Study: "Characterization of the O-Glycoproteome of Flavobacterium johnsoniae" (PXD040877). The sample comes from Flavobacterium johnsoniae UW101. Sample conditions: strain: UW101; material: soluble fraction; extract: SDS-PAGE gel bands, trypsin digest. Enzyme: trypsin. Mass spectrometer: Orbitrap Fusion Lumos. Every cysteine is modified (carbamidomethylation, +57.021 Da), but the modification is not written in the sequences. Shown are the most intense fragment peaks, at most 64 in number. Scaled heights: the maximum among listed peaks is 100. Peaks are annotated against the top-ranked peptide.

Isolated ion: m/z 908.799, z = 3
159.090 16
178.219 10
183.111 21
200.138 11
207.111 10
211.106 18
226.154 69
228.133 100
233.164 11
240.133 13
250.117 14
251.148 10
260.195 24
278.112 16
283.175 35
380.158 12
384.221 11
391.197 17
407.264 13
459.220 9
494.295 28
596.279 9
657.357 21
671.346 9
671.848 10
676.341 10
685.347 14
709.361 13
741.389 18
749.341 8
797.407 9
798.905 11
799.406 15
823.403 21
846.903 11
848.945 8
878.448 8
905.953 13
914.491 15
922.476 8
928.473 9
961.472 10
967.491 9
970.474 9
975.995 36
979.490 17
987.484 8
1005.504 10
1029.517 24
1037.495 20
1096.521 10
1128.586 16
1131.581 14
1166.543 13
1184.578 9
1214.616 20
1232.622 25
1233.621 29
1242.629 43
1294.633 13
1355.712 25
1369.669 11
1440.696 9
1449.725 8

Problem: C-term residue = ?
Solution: K (lysine).

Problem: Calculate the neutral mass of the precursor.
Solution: 2723.375 Da, the result of (m/z minus 1.00728) times 3.

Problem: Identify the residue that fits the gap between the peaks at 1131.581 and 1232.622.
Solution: The observed gap, 101.041, agrees with the residue mass of threonine (T), 101.048.

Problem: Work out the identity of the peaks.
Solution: 260.195: y2 +IK, 407.264: y3 +F, 494.295: y4 +S, 657.357: y5 +Y, 914.491: y7 +EK, 1029.517: y8 +D, 1128.586: y9 +V, 1242.629: y10 +N, 1355.712: y11 +L, 797.407: y13^2 +TH, 975.995: y16^2 +PPY, 228.133: b2 +IN, 391.197: b3 +Y, 1131.581: b10, 1232.622: b11 +T, 1369.669: b12 +H, 685.347: b12^2, 798.905: b14^2 +LN, 905.953: b16^2 +VD, 970.474: b17^2 +E, 384.221: y6-H2O^2, 967.491: y16-NH3^2, 211.106: b2-NH3, 1214.616: b11-H2O, 676.341: b12-H2O^2, 961.472: b17-H2O^2, 200.138: a2, 226.154: int PK, 250.117: int NY-CO, 251.148: int HL, 278.112: int NY, 283.175: int GPK, 459.220: int PPYT, 596.279: int PPYTH, 709.361: int PPYTHL, 799.406: b14^2 iso1, 1233.621: b11 iso1

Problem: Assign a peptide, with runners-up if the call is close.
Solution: INYTGPKPPYTHLNVDEKYSFIK
Probability correct: 99%

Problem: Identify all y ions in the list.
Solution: y2, y3, y4, y5, y7, y8, y9, y10, y11, y13 and y16.